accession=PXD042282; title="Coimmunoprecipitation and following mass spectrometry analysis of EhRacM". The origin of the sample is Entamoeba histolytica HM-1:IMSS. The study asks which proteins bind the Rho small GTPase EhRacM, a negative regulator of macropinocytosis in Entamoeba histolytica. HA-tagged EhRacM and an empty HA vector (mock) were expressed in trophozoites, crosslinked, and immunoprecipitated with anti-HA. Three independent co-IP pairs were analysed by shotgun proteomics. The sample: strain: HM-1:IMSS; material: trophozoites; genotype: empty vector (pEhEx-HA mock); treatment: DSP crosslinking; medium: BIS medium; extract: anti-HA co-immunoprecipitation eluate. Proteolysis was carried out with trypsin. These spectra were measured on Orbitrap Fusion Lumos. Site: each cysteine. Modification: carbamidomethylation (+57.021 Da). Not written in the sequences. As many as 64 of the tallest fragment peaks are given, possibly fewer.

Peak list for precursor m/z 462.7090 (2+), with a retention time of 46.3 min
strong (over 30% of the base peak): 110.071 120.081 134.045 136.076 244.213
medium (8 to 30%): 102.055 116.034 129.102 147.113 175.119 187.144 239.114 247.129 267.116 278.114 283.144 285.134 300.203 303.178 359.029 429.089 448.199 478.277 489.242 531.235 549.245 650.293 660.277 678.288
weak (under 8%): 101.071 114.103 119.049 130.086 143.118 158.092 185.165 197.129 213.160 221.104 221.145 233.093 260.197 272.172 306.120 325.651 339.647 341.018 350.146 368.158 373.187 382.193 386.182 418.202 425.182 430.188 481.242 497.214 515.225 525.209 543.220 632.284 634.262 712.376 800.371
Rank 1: YFHTELD
Conf.: fair
Alternative assignments: none found
What each peak is:
immonium E	102.055
immonium H	110.071
y1-H2O	116.034
immonium F	120.081
y1	134.045
immonium Y	136.076
internal HT-H2O	221.104
internal HT	239.114
y2	247.129
a2	283.144
internal FH	285.134
b5++	339.647
internal HTE-H2O	350.146
internal HTE	368.158
internal FHT	386.182
b3-H2O	430.188
b3	448.199
internal HTEL	481.242
internal FHTE	515.225
b4-H2O	531.235
b4	549.245
a5	650.293
b5-H2O	660.277
b5	678.288